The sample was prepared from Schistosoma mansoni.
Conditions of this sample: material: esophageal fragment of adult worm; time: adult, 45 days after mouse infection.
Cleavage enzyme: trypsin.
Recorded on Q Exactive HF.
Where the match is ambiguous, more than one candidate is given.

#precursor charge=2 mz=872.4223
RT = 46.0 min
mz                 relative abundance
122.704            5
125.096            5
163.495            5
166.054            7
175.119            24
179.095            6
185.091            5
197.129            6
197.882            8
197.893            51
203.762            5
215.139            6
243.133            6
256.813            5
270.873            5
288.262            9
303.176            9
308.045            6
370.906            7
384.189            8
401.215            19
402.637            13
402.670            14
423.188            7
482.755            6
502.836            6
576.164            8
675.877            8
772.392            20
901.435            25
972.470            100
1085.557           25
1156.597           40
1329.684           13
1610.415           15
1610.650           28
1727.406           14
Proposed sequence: ELESEALAETAAQPER, fairly confident
PTMs: none; Formula: C72H118N20O30; Calculated monoisotopic mass: 1742.8323 Da; Precursor mass error: -1.3 ppm; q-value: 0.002; Observed mass: 1742.830 Da
Assignments:
y1: 175.119
y3: 401.215
y7: 772.392
y8: 901.435
y10: 1085.557
y11: 1156.597
b2: 243.133
y3-NH3: 384.189
a2: 215.139